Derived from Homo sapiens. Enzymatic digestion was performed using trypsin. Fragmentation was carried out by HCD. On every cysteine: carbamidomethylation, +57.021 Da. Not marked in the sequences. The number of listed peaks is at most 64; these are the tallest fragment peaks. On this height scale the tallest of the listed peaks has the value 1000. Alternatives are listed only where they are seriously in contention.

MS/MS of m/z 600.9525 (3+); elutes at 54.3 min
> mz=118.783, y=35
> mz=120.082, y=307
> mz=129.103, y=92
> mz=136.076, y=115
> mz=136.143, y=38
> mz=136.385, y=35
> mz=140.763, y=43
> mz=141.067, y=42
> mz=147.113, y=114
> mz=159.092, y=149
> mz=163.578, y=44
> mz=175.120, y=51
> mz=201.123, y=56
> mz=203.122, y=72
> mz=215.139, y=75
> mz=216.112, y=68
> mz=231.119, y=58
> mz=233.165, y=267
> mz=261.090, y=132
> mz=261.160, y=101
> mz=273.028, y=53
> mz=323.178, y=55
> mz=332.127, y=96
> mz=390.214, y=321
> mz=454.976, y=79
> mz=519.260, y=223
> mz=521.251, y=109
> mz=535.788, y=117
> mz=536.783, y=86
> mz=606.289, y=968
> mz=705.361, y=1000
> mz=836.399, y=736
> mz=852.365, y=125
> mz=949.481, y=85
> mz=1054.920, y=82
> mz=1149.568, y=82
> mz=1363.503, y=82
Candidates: {"LFMEMAELMVSEGWK": 0.99}
Explained intensity: 80%; Bonds covered: 9 of 14; Taxon: Homo sapiens; Precursor neutral mass: 1799.836 Da; Order taken from the database: L1-F2, M3-M5, A6-E7, G13-W14
Fragment ions: 120.082 F immonium; 129.103 y1-H2O; 147.113 y1; 159.092 W immonium; 203.122 int(MV-CO); 231.119 int(MV); 233.165 a2; 261.090 int(ME); 261.160 b2; 332.127 int(EMA); 390.214 y3; 519.260 y4; 606.289 y5; 705.361 y6; 836.399 y7; 852.365 b7; 949.481 y8; 1149.568 y10